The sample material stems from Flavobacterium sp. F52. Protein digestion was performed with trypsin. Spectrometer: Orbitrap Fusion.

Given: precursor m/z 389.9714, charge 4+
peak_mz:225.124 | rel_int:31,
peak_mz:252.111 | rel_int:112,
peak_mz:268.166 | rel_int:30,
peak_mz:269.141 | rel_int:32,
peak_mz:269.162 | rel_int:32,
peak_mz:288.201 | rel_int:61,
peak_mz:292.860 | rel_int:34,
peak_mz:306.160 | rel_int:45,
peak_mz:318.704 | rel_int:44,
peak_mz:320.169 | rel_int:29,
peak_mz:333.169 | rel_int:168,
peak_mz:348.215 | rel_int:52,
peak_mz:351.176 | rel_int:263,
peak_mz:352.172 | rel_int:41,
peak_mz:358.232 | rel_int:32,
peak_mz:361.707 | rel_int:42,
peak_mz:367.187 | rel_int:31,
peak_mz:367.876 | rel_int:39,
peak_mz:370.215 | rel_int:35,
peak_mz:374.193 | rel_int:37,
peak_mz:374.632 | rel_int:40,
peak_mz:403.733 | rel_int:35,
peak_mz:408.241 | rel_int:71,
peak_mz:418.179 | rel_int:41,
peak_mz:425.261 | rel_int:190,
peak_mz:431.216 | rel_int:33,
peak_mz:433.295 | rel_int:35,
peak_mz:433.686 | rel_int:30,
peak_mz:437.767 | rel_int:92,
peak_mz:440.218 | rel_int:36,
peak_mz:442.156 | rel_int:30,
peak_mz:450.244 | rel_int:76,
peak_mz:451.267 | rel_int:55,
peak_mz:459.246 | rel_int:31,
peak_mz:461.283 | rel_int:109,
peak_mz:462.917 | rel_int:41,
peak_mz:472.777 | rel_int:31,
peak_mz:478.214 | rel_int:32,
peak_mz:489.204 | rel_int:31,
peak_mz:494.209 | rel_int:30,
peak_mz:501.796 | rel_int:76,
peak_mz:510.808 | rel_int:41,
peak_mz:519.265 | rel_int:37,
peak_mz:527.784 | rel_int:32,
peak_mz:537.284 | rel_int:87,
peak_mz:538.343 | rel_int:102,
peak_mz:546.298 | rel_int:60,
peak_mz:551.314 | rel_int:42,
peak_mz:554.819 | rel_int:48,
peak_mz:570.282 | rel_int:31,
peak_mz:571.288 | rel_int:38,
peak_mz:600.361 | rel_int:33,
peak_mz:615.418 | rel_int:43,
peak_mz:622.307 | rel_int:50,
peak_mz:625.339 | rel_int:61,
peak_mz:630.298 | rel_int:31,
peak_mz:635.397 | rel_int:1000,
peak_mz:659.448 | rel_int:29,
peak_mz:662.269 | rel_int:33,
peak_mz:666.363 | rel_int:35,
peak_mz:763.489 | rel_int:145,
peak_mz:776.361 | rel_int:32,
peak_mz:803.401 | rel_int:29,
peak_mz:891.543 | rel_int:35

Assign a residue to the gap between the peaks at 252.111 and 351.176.
The spacing comes out at 99.065. That corresponds to valine (V), residue mass 99.068.

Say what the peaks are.
288.201	y2 +IR
425.261	y3 +H
538.343	y4 +L
635.397	y5 +P
763.489	y6 +K
891.543	y7 +Q
252.111	b2 +HN
351.176	b3 +V
450.244	b4 +V
269.141	b5²⁺ +S
437.767	y7-NH3²⁺
501.796	y8-H2O²⁺
333.169	b3-H2O
519.265	b5-H2O
776.361	b7-H2O
461.283	int. PLHI

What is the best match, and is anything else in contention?
HNVVSEQKPLHIR [99%]

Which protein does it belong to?
Signal transduction histidine kinase LytS (NU08_0169, A0A444W4R3, Flavobacterium anhuiense), residues 269 to 281 (shared; other genes: 2).

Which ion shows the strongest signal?
That peak, m/z 635.397, is y5: the last 5 residues (PLHIR), charge 1+.

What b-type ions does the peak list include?
b2, b3, b4 and b5.

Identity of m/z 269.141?
The peak at m/z 269.141 comes from b5²⁺, that is, the first 5 residues (HNVVS), charge 2+.